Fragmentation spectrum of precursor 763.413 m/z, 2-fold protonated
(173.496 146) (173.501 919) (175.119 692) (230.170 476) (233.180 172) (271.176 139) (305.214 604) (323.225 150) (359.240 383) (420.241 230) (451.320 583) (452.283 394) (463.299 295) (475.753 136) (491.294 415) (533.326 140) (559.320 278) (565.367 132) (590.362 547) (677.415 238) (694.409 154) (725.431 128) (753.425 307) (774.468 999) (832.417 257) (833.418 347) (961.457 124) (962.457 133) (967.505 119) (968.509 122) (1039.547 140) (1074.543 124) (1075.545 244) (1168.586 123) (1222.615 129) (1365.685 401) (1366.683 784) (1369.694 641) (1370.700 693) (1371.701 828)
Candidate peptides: {"(tmtpro)-FLEGSEAEALR": "very high, 99%"}
Formula: C61[13C]7H109N15[15N]2O22 | Calculated monoisotopic mass: 1524.8109 Da | Share of listed intensity explained: 26% | Backbone bonds with an ion: 6 of 10 | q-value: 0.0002 | Source protein: Spectrin repeat containing nuclear envelope protein 1 (Syne1, A0ABK0LEP2) | Location: 3765-3775 | Protein's organism: Rattus norvegicus | Measured neutral mass: 1524.811 Da
What each peak is:
(173.496 146)(?) (173.501 919)(?) (175.119 692)(y_1) (230.170 476)(?) (233.180 172)(?) (271.176 139)(y_2-NH3) (305.214 604)(cleaved tag) (323.225 150)(?) (359.240 383)(y_3) (420.241 230)(?) (451.320 583)(?) (452.283 394)(b_1) (463.299 295)(?) (475.753 136)(?) (491.294 415)(?) (533.326 140)(?) (559.320 278)(y_5) (565.367 132)(b_2) (590.362 547)(?) (677.415 238)(?) (694.409 154)(b_3) (725.431 128)(?) (753.425 307)(?) (774.468 999)(?) (832.417 257)(y_8) (833.418 347)(?) (961.457 124)(y_9) (962.457 133)(y_9 13C) (967.505 119)(b_6) (968.509 122)(b_6 13C) (1039.547 140)(?) (1074.543 124)(y_10) (1075.545 244)(?) (1168.586 123)(?) (1222.615 129)(?) (1365.685 401)(?) (1366.683 784)(?) (1369.694 641)(?) (1370.700 693)(?) (1371.701 828)(?)

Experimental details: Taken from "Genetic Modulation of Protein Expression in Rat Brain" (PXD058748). The sample derives from Rattus norvegicus. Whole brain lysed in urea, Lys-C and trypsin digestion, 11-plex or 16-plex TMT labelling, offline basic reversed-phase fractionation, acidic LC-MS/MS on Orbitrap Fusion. Sample conditions: material: whole brain. Digestion of the proteins employed trypsin. The measurements used Orbitrap Fusion as the mass spectrometer and HCD for fragmentation.